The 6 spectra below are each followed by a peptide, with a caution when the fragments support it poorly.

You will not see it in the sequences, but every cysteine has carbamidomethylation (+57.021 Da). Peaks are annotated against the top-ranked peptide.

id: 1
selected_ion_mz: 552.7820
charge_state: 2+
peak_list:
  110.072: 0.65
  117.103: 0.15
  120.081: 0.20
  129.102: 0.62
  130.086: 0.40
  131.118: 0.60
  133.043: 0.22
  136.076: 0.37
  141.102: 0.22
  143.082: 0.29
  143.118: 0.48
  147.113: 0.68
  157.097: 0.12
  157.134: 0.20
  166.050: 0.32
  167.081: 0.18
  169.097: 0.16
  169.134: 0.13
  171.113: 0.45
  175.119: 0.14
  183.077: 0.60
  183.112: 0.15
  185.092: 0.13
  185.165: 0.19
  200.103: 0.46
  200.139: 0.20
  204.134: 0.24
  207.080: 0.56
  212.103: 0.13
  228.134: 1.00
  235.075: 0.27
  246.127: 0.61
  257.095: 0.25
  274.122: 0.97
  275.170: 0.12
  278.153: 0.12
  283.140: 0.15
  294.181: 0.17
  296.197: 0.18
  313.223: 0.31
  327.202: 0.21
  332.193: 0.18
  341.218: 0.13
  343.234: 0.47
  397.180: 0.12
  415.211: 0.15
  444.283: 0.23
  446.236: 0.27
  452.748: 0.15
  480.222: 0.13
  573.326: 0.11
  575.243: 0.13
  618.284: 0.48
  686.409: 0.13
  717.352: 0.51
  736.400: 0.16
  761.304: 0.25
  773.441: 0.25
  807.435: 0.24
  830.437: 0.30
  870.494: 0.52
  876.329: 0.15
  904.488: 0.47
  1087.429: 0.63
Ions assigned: 147.113 is y1 +K, 343.234 is y3 +PV, 444.283 is y4 +T, 573.326 is y5 +E, 686.409 is y6 +L, 773.441 is y7 +S, 870.494 is y8 +P, 235.075 is b2 +M[Oxidation]S, 129.102 is y1-18, 130.086 is y1-17, 207.080 is a2
Candidate: M[Oxidation]SPSLETPVK - high
PTMs: oxidation on M1; Molecular formula: C47H81N11O17S; Precursor error: -3.5 ppm; Intensity explained: 21%; Bonds covered: 7 of 9
Looks chimeric with: ICIVGDNGAGK/2 at m/z 552.28, with 204.134 is y2, 274.122 is b2, 275.170 is y3, 332.193 is y4, 446.236 is y5, 618.284 is y7, 717.352 is y8, 830.437 is y9

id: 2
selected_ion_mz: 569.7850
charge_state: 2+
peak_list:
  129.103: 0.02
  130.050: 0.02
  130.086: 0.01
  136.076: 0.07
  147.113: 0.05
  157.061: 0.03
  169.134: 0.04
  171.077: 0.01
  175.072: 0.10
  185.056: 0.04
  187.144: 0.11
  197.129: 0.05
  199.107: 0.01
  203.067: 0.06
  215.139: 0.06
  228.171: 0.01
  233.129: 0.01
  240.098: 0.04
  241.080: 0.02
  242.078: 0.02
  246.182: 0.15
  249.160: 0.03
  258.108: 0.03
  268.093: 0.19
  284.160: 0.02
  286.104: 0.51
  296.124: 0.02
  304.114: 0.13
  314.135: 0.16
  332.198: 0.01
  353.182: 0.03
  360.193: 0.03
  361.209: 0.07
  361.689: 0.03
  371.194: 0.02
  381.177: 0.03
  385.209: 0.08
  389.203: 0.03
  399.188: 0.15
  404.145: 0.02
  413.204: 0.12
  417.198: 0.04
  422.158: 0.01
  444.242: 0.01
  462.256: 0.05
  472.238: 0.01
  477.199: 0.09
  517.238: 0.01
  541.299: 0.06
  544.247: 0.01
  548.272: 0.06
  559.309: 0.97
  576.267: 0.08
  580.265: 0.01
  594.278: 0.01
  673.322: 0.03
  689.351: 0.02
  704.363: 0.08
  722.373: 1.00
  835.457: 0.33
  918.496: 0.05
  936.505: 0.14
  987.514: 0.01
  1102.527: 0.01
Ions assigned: 147.113 is y1 +K, 246.182 is y2 +V, 361.209 is y3 +D, 462.256 is y4 +T, 559.309 is y5 +P, 722.373 is y6 +Y, 361.689 is y6^2, 835.457 is y7 +L, 936.505 is y8 +T, 203.067 is b2 +DS, 304.114 is b3 +T, 417.198 is b4 +L, 580.265 is b5 +Y, 129.103 is y1-18, 130.086 is y1-17, 228.171 is y2-18, 444.242 is y4-18, 541.299 is y5-18, 704.363 is y6-18, 918.496 is y8-18, 185.056 is b2-18, 286.104 is b3-18, 399.188 is b4-18, 175.072 is a2, 389.203 is a4, 187.144 is TL-28 internal, 197.129 is TL-18 internal, 199.107 is PT internal, 215.139 is TL internal, 296.124 is PTD-18 internal, 314.135 is PTD internal, 413.204 is PTDV internal, 477.199 is YPTD internal, 136.076 is Y immonium
Candidate: DSTLYPTDVK - high
PTMs: none; Molecular formula: C50H79N11O19; Precursor error: +0.1 ppm; Intensity explained: 84%; Bonds covered: 8 of 9

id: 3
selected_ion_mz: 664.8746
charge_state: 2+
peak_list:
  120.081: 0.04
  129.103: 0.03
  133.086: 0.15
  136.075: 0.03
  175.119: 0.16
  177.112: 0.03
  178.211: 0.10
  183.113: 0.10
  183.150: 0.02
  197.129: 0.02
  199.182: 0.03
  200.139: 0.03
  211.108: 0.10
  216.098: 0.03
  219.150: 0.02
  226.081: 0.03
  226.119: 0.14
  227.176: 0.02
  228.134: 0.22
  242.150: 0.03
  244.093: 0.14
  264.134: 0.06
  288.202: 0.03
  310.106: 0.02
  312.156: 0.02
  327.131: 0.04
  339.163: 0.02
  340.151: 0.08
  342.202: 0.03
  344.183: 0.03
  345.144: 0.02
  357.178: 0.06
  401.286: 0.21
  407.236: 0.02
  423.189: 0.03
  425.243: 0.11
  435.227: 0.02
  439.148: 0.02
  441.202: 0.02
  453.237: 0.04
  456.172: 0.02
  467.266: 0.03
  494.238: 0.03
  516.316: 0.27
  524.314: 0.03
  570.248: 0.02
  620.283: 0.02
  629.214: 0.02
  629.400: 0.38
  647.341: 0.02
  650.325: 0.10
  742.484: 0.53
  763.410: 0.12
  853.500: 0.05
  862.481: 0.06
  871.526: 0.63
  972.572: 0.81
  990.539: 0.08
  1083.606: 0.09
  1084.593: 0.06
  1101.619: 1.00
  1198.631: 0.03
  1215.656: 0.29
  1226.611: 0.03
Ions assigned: 175.119 is y1 +R, 288.202 is y2 +L, 401.286 is y3 +L, 516.316 is y4 +D, 629.400 is y5 +I, 742.484 is y6 +L, 871.526 is y7 +E, 972.572 is y8 +T, 1101.619 is y9 +E, 1215.656 is y10 +N, 228.134 is b2 +IN, 357.178 is b3 +E, 1083.606 is y9-18, 1084.593 is y9-17, 1198.631 is y10-17, 211.108 is b2-17, 339.163 is b3-18, 340.151 is b3-17, 441.202 is b4-17, 570.248 is b5-17, 200.139 is a2, 199.182 is LI-28 internal, 216.098 is NE-28 internal, 226.081 is NE-18 internal, 227.176 is LI internal, 244.093 is NE internal, 342.202 is LID internal, 344.183 is TEL internal
Candidate: INETELIDLLR - high
PTMs: none; Molecular formula: C58H101N15O20; Precursor error: -0.1 ppm; Intensity explained: 76%; Bonds covered: 10 of 10; Source protein: DNA 5'-3' helicase (LOC113492786, A0A7E5VDB0); Residues: 148-158

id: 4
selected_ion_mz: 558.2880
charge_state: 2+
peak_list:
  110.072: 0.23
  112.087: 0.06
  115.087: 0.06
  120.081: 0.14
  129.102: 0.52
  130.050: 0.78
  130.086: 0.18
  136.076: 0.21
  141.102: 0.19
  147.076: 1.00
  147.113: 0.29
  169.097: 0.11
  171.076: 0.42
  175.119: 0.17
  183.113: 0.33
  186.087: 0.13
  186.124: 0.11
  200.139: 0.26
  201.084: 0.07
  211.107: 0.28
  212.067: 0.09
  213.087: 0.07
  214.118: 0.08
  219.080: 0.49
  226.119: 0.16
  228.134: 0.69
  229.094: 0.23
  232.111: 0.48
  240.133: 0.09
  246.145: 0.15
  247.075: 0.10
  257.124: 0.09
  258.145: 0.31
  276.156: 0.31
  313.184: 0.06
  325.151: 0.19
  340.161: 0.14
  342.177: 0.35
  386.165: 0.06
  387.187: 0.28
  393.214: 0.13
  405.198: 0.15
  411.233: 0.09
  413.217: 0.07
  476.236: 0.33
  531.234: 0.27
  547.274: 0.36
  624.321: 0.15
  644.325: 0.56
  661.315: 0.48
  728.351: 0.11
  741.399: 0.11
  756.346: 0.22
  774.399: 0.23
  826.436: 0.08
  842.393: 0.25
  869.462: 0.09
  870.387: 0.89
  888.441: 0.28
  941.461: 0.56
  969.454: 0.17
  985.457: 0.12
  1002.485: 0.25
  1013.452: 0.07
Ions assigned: 175.119 is y1 +R, 258.145 is b2 +EK, 387.187 is b3 +E, 842.393 is b8, 941.461 is b9 +V, 240.133 is b2-18, 112.087 is R-17 immonium
Candidate: EKEAAPSEVR - low / ANATLPESPSK via the M+1 peak - very low

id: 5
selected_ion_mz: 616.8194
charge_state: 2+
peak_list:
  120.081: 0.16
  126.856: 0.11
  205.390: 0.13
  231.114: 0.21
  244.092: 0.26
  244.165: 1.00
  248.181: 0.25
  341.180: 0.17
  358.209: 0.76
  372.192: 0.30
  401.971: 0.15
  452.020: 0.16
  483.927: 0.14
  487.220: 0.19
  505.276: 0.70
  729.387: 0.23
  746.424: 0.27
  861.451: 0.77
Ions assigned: 244.165 is y2 +PK, 358.209 is y3 +N, 505.276 is y4 +F, 746.424 is y6 +QL, 861.451 is y7 +D, 372.192 is b3 +[Gln->pyro-Glu]-QFL, 487.220 is b4 +D, 341.180 is y3-17, 729.387 is y6-17, 231.114 is a2, 244.092 is DQ internal, 120.081 is F immonium
Candidate: [Gln->pyro-Glu]-QFLDQLFNPK - high
PTMs: cyclisation to pyroglutamate on the N-terminus; Molecular formula: C59H85N13O16; Precursor error: +0.4 ppm; Intensity explained: 84%; Bonds covered: 5 of 9; Source protein: TATA-binding protein-associated factor 172 (LOC113494733, A0A7E5VKZ2); Residues: 1279-1288

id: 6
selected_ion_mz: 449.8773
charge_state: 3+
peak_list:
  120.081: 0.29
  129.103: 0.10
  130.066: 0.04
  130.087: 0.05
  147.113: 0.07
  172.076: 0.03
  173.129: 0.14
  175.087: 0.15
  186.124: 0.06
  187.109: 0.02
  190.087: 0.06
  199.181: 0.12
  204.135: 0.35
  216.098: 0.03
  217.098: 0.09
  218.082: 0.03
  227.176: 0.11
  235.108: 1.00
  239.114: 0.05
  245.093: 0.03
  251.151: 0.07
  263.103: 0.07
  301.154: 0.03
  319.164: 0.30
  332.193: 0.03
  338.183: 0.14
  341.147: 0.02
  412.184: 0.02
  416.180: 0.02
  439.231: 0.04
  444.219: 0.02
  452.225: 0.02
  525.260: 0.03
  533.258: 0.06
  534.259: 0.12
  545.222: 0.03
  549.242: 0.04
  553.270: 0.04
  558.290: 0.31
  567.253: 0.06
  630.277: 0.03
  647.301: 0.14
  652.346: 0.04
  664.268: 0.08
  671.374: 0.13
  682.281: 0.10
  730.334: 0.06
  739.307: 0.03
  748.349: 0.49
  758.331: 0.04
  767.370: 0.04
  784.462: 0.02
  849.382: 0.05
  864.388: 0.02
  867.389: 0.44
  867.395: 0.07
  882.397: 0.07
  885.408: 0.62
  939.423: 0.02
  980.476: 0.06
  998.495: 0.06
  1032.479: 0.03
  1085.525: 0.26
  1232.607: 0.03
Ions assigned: 147.113 is y1 +K, 767.370 is y7, 1232.607 is y11, 129.103 is y1-18, 130.087 is y1-17, 534.259 is y5-17
Candidate: DHSIQSEGYSPK - low

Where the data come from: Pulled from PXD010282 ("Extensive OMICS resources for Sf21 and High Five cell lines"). Species in the dataset: Spodoptera frugiperda and Trichoplusia ni. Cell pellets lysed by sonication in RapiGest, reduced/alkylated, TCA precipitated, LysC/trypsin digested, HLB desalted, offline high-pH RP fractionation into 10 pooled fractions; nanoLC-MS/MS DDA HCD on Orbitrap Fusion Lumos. The proteins were cleaved with trypsin. Multiply charged fragments may be listed at their singly charged m/z, since the data were charge-deconvoluted.